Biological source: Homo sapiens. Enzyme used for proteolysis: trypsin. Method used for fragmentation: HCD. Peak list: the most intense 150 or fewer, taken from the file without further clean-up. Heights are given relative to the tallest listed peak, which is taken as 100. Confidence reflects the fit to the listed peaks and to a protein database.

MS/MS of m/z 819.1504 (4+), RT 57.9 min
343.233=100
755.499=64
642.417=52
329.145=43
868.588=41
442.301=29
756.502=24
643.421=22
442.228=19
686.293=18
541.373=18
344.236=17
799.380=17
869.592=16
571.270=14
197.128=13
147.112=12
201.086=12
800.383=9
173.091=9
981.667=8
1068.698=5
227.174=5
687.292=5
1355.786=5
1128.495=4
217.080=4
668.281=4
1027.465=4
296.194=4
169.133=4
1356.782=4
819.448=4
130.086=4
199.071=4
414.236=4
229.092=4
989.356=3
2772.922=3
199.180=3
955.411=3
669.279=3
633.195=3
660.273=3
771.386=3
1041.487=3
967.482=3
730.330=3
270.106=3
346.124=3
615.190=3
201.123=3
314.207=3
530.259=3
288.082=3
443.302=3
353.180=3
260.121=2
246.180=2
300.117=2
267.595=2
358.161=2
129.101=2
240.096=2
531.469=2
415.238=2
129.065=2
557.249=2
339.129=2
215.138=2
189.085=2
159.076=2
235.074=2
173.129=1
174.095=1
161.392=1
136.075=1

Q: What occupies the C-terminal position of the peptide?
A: Lysine (K)

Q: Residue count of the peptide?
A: Its length is 31 residues.

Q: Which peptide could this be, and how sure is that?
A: AEQIEDINNTGTESASEEGDDSLLITVVPVK (prob. 0.99)

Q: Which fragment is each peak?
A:
- y3, 343.233
- y7, 755.499
- y6, 642.417
- b3, 329.145
- y8, 868.588
- y4, 442.301
- y7 iso1, 756.502
- y6 iso1, 643.421
- b4, 442.228
- b6, 686.293
- y5, 541.373
- y3 iso1, 344.236
- b7, 799.380
- y8 iso1, 869.592
- b5, 571.270
- internal VP, 197.128
- y1, 147.112
- b2, 201.086
- b7 iso1, 800.383
- a2, 173.091
- y9, 981.667
- y10, 1068.698
- internal LL, 227.174
- b6 iso1, 687.292
- internal ES, 217.080
- b6-18, 668.281
- b9, 1027.465
- internal VVP, 296.194
- internal VP-28, 169.133
- y1-17, 130.086
- internal ES-18, 199.071
- a4, 414.236
- internal NN, 229.092
- internal LL-28, 199.180
- b6-18 iso1, 669.279
- a7, 771.386
- internal SEE, 346.124
- internal SL, 201.123
- internal SLL, 314.207
- internal GDD, 288.082
- y4 iso1, 443.302
- internal TGT, 260.121
- y2, 246.180
- internal IED, 358.161
- y1-18, 129.101
- a4 iso1, 415.238
- internal IT, 215.138
- internal ES-28, 189.085
- internal TG, 159.076
- internal SL-28, 173.129
- a2 iso1, 174.095

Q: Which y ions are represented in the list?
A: y1, y2, y3, y4, y5, y6, y7, y8, y9 and y10.

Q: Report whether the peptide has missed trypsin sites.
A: There are none.

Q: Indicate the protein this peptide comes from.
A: Nexilin (NEXN, Q0ZGT2), residues 147 to 177.

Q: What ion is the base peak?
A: The peak at m/z 343.233 is the ion y3, which here means the last 3 residues (PVK), charge 1+.